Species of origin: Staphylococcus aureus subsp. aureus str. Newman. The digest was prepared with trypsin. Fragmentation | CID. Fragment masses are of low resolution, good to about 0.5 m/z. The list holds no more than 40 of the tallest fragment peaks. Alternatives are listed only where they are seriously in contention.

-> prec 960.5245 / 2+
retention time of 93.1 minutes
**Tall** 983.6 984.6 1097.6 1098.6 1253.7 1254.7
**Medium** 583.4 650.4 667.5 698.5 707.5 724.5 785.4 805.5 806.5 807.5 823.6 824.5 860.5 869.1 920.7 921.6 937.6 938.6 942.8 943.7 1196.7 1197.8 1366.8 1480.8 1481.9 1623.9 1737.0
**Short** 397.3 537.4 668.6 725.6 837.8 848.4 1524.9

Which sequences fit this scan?
  AIIAANLGVNPTSDGEVIR(+10)	near certain

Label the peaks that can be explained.
y10 at 1097.6, y10 isotope at 1098.6, y12 at 1253.7, y9 at 983.6, y12 isotope at 1254.7, b9-NH3 at 806.5, b9 at 823.6, b7 at 667.5, y11 at 1196.7, b10 at 937.6, y6 at 698.5, b10-NH3 at 920.7, y7 at 785.4, b8-NH3 at 707.5, y13 at 1366.8, y14 at 1480.8, b9 isotope at 824.5, y11 isotope at 1197.8, b10-NH3 isotope at 921.6, y5 at 583.4, b7-NH3 at 650.4, b9-H2O at 805.5, b8 at 724.5, y3 at 397.3, b6-NH3 at 537.4, b7 isotope at 668.6